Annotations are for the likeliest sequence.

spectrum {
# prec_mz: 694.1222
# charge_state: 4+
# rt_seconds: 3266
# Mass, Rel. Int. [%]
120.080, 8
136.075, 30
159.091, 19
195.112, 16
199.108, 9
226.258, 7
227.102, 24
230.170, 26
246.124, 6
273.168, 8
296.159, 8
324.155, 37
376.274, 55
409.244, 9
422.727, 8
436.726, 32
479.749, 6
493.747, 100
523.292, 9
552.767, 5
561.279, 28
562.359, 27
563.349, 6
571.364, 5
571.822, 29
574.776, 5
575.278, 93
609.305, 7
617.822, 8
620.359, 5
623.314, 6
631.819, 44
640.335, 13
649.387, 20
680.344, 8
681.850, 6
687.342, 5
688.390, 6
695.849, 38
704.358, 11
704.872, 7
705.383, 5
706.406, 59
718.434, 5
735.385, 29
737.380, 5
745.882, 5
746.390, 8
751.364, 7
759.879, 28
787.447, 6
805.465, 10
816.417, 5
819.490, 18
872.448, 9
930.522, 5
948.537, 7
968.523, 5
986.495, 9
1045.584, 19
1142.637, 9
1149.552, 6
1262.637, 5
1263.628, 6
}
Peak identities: y1 +K[+229.1629] 376.274; y2 +W 562.359; y3 +S 649.387; y4 +G 706.406; y5 +I 819.490; y6 +E 948.537; y7 +P 1045.584; y7²⁺ 523.292; y8 +P 1142.637; y8²⁺ 571.822; b4 620.359; b5 +D 735.385; b6 +H 872.448; b6²⁺ 436.726; b7 +N 986.495; b7²⁺ 493.747; b8 +Y 1149.552; b8²⁺ 575.278; b9 +L 1262.637; b9²⁺ 631.819; b10²⁺ +Q 695.849; b11²⁺ +Q 759.879; b12²⁺ +L 816.417; y2-NH3²⁺ 273.168; y4-H2O 688.390; y6-H2O 930.522; b10-NH3²⁺ 687.342; b11-NH3²⁺ 751.364; internal PP 195.112; internal PE-CO 199.108; internal PE 227.102; internal PPE 324.155; imm F 120.080; imm Y 136.075; imm W 159.091; tag ion 230.170
Best hit: [+229.1629]-TFAADHNYLQQLPPEIGSWK[+229.1629] (99%)
PTMs: a TMT 6/10/11-plex tag on the N-terminus and a TMT 6/10/11-plex tag on K20
Chemical formula: C123[13C]8H195N29[15N]2O35
Theoretical neutral mass: 2772.4641 Da
Precursor mass error: -1.6 ppm
Order not shown by the fragments: T1-A4

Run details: The sample originates from Homo sapiens. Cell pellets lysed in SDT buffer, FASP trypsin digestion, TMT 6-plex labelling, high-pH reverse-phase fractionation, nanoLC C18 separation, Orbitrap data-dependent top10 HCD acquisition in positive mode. Experimental condition: strain: SaOS-2; material: osteosarcoma cells; tmt mix: MST4 overexpression and empty vector control, three replicates each. The enzyme used for digestion was trypsin. Instrument: Orbitrap Fusion, HCD.